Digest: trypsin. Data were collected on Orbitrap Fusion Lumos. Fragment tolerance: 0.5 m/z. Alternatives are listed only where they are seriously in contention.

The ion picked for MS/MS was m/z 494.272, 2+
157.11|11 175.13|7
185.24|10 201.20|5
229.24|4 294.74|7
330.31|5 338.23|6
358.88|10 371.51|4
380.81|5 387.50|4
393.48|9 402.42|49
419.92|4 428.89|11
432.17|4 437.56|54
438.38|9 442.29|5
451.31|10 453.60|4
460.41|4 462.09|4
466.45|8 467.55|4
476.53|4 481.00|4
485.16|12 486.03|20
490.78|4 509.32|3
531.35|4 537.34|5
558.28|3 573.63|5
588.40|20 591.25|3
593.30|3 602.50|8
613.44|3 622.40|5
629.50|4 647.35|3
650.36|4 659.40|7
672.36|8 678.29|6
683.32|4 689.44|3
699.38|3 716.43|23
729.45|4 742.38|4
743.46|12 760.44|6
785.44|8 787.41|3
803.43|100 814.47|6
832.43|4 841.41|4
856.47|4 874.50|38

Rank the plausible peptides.
#1 LASGAHLYR: 99%

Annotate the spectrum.
175.13 y1 | 338.23 y2 | 451.31 y3 | 588.40 y4 | 294.74 y4 2+ | 659.40 y5 | 716.43 y6 | 358.88 y6 2+ | 803.43 y7 | 402.42 y7 2+ | 874.50 y8 | 437.56 y8 2+ | 185.24 b2 | 537.34 b6 | 650.36 b7 | 699.38 y6-NH3 | 393.48 y7-H2O 2+ | 856.47 y8-H2O | 428.89 y8-H2O 2+ | 509.32 a6 | 622.40 a7 | 157.11 y1-H2O or a2 | 785.44 y7-H2O or a8 | 485.16 parent-H2O 2+

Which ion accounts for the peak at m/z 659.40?
m/z: 659.40 | Ion: y5 | Description: the last 5 residues (AHLYR), charge 1+

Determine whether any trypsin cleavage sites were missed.
No missed cleavages.

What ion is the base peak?
m/z 803.43 corresponds to y7, i.e. the last 7 residues (SGAHLYR), charge 1+.

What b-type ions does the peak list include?
b2, b6 and b7.